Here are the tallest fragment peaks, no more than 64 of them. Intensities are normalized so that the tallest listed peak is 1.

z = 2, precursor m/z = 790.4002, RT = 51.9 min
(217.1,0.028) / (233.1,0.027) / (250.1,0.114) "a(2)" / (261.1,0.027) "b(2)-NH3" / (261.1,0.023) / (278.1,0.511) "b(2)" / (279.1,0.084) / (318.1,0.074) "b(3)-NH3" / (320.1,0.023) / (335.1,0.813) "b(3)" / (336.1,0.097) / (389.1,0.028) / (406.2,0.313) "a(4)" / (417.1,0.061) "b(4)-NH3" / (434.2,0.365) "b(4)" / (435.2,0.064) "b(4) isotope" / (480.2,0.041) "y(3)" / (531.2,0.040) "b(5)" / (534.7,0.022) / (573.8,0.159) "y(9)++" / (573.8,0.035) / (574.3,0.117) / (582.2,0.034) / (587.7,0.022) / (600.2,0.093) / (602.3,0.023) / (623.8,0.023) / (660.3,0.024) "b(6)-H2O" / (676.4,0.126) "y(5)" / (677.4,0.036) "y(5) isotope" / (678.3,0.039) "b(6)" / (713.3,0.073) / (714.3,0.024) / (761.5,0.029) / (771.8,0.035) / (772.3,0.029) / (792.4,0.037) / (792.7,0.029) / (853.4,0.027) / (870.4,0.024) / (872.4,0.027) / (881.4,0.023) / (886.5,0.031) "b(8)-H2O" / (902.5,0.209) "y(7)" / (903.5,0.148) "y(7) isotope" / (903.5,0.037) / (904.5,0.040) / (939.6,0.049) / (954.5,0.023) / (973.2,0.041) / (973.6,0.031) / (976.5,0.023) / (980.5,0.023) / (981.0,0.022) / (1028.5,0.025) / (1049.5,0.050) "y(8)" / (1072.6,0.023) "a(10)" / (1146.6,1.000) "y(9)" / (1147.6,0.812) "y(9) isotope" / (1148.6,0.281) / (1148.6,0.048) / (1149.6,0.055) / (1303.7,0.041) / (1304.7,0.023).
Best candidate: NYGVPFPEPVWFK
Match probability: 0.99
Mods: none | Chemical formula: C80H106N16O18 | Backbone bonds with an ion: 7 of 12 | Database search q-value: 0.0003 | Precursor neutral mass: 1578.786 Da

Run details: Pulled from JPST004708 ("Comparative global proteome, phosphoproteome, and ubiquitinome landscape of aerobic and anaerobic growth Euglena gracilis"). Biological source: Euglena gracilis. Experimental condition: strain: NIES-48; material: cells; treatment: anaerobic (sealed, dark, no shaking, 2 days); medium: nitrogen-free modified Cramer-Myers medium pH 3.5; extract: K-epsilon-GG ubiquitin remnant peptide enrichment; method: timsTOF HT, 60 min gradient, DDA. Enzymatic digestion was performed using trypsin. MS2 resolution: low (0.5 m/z tolerance).